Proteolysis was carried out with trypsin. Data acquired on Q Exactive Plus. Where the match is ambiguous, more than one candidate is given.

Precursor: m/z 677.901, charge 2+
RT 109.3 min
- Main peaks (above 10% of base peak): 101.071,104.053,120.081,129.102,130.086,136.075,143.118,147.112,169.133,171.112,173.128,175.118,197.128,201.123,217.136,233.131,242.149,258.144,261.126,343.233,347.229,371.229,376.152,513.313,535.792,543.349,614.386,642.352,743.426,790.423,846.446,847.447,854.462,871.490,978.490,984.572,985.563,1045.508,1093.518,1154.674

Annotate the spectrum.
147.112 is y1 +K, 347.229 is y3 +SL, 543.349 is y5 +PV, 614.386 is y6 +A, 743.426 is y7 +E, 871.490 is y8 +Q, 984.572 is y9 +L, 1154.674 is y11 +GI, 201.123 is b2 +TV, 258.144 is b3 +G, 371.229 is b4 +I, 129.102 is y1-H2O, 130.086 is y1-NH3, 854.462 is y8-NH3, 173.128 is a2, 343.233 is a4, 143.118 is internal GI-CO, 169.133 is internal PV-CO, 171.112 is internal GI, 197.128 is internal PV, 242.149 is internal LQ, 101.071 is imm. Q

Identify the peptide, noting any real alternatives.
TVGILQEAPVSLK [near certain]

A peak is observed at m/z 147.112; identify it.
m/z 147.112: y1, the last residue (K), charge 1+.